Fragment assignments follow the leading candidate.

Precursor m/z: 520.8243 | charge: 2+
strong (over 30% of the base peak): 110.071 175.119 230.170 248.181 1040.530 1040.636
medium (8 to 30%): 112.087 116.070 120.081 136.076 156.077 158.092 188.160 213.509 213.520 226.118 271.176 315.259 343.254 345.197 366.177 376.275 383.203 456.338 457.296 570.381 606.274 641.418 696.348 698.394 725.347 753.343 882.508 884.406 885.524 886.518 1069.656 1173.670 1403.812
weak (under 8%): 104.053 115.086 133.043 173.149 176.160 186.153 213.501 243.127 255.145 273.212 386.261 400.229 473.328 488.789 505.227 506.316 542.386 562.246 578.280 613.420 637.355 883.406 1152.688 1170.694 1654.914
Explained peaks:
imm R-NH3: 112.087
y1-NH3: 158.092
y1: 175.119
intact tag: 230.170
a1: 315.259
b1: 343.254
y3-NH3: 383.203
y3: 400.229
b3: 457.296
a4: 542.386
b4: 570.381
a5: 613.420
b5: 641.418
y7: 698.394
precursor: 1040.636
Possible sequences:
1) [TMT6plex]-LGGLAPQR, 0.95
Theoretical neutral mass: 1039.6341 Da | Mass error: -0.1 ppm | Explained intensity: 40% | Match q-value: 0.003 | Protein match: Tensin-4 (TNS4, Q8IZW8) | Residues whose order the peaks leave open: P6-Q7

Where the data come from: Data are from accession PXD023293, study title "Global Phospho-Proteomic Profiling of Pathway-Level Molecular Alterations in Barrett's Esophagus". The biological material was derived from Homo sapiens. Recorded for this sample: material: esophageal biopsy; multiplexed: Barrett's esophagus, paired adjacent normal and non-Barrett's control biopsies. The peptides come from proteins digested with trypsin. The peptides were measured on Q Exactive HF-X. The software merged each recognised isotope cluster into one peak at charge 1.